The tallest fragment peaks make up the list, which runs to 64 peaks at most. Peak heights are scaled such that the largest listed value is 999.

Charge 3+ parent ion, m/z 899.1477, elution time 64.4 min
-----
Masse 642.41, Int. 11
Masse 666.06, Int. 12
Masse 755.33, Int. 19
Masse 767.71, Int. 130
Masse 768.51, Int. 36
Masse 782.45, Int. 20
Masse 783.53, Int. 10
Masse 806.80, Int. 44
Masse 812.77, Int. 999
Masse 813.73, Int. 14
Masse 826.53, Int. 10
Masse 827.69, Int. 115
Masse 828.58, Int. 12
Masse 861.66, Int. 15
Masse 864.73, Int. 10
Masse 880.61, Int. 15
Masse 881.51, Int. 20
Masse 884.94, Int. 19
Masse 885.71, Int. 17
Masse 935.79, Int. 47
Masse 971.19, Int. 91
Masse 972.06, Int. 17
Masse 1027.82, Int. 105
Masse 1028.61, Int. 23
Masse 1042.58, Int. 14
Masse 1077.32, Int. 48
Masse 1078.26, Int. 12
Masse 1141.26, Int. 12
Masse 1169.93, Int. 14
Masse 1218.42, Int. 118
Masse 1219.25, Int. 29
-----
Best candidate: LFPGQVIATDPGIENGEDVLIVDRK (90%)
Modified residues: none
Bonds covered: 6 of 24
Observed mass: 2694.421 Da
Order not fixed by the main ion series: L1-F2, P3-Q5, T9-D10, P11-K25
Fragment assignments: 767.71 (b15-H2O^2), 812.77 (y23^3), 827.69 (y15^2), 935.79 (y17^2), 971.19 (y18^2), 1027.82 (y19^2), 1077.32 (y20^2), 1218.42 (y23^2)

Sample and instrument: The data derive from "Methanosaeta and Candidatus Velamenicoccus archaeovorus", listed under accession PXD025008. The sample: run type: fraction series; organism: Methanosaeta and Candidatus Velamenicoccus archaeovorus (enrichment culture); material: cells; medium: methanogenic medium with limonene as carbon source; fraction: gel slice 10. Proteins were digested with trypsin. These are CID spectra acquired on LTQ Orbitrap Velos. Low-resolution MS/MS; allow 0.5 m/z on fragment masses.